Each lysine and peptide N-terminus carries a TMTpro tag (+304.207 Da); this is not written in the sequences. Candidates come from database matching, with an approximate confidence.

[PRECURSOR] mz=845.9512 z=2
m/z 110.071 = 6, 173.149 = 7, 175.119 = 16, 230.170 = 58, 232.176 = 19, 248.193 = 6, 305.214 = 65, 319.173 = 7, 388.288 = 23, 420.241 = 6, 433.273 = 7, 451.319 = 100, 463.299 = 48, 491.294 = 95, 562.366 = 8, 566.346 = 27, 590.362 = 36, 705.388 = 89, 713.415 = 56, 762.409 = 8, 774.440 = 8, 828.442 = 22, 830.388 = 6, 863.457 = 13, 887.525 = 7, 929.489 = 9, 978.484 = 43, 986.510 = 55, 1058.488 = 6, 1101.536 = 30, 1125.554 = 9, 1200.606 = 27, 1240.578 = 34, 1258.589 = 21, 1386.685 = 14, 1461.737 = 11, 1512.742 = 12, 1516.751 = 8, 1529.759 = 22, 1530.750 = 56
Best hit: WVDGTDFDK
Confidence in the match: 99%
PTMs: only the fixed ones
Elemental formula: C65[13C]14H117N13[15N]4O23
Theoretical neutral mass: 1689.8859 Da
Error: +1.1 ppm
Bond coverage: 8 of 8
Measured neutral mass: 1689.888 Da
Residues whose order the peaks leave open: none
Marked peaks:
451.319 y1
491.294 b1
705.388 b3
305.214 cleaved tag
713.415 y3
986.510 y6
463.299 a1
978.484 b6
590.362 b2
1240.578 b8
1101.536 y7
1200.606 y8
566.346 y2
828.442 y4
863.457 b5
1125.554 b7
929.489 y5
562.366 a2
762.409 b4

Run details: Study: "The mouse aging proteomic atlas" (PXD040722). Sampled organism(s): Mus musculus. Sample details: strain: C57BL/6J; genotype: wild type; mixed in run: ages 6, 15, 24 and 30 months. The sample was digested using trypsin. The mass spectrometer used for acquisition was Orbitrap Fusion Lumos.